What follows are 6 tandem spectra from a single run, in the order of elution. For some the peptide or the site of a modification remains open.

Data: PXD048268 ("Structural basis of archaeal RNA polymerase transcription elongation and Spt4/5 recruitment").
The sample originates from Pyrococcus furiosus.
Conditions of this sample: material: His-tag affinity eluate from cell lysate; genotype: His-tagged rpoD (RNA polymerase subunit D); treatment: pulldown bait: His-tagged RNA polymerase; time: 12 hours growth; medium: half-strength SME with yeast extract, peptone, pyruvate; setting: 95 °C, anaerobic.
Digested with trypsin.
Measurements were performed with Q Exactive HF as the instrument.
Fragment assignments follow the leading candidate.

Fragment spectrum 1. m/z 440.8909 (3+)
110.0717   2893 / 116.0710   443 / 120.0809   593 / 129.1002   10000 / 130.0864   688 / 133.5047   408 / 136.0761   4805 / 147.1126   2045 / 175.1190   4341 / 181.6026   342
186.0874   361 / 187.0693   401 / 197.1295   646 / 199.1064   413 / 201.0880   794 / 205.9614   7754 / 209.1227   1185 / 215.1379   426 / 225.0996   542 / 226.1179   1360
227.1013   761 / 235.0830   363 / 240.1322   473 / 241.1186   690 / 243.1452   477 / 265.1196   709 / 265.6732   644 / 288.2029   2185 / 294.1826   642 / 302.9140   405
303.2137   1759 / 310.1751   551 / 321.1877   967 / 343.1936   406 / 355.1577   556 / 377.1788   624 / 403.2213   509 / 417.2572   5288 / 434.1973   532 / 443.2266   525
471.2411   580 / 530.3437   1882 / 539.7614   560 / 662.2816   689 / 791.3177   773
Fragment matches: no assignments
Best hit: no confident match

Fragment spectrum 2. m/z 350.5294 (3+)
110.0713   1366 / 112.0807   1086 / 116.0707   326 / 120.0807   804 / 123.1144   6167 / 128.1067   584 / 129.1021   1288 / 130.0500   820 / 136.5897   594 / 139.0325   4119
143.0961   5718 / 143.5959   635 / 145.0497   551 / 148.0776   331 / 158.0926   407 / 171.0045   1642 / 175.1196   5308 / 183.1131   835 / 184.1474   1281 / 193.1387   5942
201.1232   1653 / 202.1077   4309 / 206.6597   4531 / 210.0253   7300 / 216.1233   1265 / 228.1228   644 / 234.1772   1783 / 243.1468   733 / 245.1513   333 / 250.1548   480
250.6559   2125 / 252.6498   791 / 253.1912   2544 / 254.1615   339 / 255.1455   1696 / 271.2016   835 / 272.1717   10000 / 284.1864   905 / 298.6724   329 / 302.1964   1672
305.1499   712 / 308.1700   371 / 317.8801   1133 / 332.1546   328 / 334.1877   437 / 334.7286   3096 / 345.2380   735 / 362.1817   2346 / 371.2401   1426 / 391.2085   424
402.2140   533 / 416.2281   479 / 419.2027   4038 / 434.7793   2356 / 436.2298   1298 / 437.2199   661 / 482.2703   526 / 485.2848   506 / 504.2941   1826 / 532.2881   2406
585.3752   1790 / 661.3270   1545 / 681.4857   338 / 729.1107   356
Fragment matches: [(110.0713, "imm(H)"), (136.5897, "y2^2"), (158.0926, "y1-NH3"), (175.1196, "y1"), (254.1615, "y2-H2O"), (255.1455, "y2-NH3"), (272.1717, "y2"), (298.6724, "y5-NH3^2"), (308.1700, "internal-LHG"), (362.1817, "b3-H2O"), (371.2401, "y3"), (419.2027, "b4-H2O"), (437.2199, "b4"), (482.2703, "y4-H2O"), (532.2881, "b5-H2O"), (661.3270, "b6-H2O")]
Best hit: ELHGIEVPR [leaning, 80%]

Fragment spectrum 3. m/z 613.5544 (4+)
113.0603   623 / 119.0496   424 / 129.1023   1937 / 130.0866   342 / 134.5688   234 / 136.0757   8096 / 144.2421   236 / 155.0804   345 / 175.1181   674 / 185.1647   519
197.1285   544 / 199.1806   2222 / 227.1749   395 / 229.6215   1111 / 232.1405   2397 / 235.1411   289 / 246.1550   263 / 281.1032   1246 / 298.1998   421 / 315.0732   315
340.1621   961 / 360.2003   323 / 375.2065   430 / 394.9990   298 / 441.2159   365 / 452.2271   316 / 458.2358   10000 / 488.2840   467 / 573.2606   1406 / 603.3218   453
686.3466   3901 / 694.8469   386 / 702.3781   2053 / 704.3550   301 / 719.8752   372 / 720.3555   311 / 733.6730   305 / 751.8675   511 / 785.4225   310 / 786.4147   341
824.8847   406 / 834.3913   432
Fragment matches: no assignments
Best hit: unidentified

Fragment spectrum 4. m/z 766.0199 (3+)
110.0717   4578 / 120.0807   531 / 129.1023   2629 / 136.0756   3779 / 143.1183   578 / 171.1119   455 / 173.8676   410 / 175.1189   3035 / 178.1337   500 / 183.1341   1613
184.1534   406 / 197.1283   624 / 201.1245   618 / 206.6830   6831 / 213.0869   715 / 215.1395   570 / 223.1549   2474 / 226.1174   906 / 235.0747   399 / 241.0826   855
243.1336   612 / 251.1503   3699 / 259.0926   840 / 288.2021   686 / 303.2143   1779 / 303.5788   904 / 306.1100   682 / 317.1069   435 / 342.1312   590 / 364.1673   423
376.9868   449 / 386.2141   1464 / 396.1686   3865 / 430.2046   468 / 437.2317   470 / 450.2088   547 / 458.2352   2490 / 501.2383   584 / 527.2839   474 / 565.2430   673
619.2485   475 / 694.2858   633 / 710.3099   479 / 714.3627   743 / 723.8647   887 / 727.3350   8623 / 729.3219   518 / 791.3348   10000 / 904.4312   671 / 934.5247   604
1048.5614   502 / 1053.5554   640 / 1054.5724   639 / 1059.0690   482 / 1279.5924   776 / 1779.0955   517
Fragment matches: [(136.0756, "imm(Y)"), (175.1189, "y1"), (201.1245, "b2"), (342.1312, "internal-PED"), (386.2141, "y3-CH4SO"), (396.1686, "y6^2"), (450.2088, "y3"), (565.2430, "y4"), (694.2858, "y5"), (727.3350, "y6-CH4SO"), (791.3348, "y6"), (904.4312, "y7")]
Best hit: ISDNYGSVQGLEEIPEDM[+15.9949]QR [fairly confident, 90%]

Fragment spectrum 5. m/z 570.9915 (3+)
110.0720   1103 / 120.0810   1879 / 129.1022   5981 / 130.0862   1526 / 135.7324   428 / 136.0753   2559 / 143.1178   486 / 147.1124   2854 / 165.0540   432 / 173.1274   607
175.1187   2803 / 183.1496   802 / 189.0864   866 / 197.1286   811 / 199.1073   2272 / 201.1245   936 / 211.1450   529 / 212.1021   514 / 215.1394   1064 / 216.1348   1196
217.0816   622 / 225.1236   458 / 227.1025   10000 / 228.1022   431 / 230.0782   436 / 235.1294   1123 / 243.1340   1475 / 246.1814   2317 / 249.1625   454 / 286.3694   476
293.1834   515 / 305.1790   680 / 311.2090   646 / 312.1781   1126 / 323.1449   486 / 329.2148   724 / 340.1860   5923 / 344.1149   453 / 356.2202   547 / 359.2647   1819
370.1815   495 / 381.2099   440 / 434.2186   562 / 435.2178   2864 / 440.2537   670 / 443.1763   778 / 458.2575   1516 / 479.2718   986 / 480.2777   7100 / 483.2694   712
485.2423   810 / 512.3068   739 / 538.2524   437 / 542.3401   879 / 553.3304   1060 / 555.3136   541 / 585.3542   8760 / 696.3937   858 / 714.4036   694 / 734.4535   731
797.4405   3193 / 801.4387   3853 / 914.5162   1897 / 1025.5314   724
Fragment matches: [(129.1022, "y1-H2O"), (130.0862, "y1-NH3"), (147.1124, "y1"), (199.1073, "b2-NH3"), (216.1348, "b2"), (246.1814, "y2"), (293.1834, "y5^2"), (311.2090, "b3-H2O"), (329.2148, "b3"), (340.1860, "internal-ELP"), (356.2202, "internal-LEL"), (359.2647, "y3"), (440.2537, "b4-H2O"), (443.1763, "internal-SEPE"), (458.2575, "b4"), (553.3304, "b5-H2O"), (585.3542, "y5"), (696.3937, "y6-H2O"), (714.4036, "y6"), (797.4405, "b7"), (801.4387, "y7"), (914.5162, "y8")]
Best hit: SKLELPELSEPEIVK [confident, 99%]

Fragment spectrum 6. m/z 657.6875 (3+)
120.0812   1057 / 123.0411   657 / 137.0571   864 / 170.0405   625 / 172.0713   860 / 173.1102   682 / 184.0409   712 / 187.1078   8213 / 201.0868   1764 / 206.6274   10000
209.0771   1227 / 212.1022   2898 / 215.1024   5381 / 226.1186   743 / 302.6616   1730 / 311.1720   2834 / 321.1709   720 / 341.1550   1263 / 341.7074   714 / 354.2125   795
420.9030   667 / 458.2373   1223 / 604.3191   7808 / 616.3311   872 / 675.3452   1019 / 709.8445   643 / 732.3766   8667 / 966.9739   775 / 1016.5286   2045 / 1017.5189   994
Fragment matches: [(120.0812, "imm(F)"), (172.0713, "internal-GN"), (187.1078, "a2"), (212.1022, "internal-PN"), (215.1024, "b2"), (226.1186, "internal-PQ"), (302.6616, "y5^2"), (311.1720, "internal-PNV"), (458.2373, "internal-PNVF"), (604.3191, "y5"), (675.3452, "y6"), (732.3766, "y7"), (1016.5286, "y10")]
Best hit: DVAPNVFLVGNLGAPQFGR [fairly confident, 90%]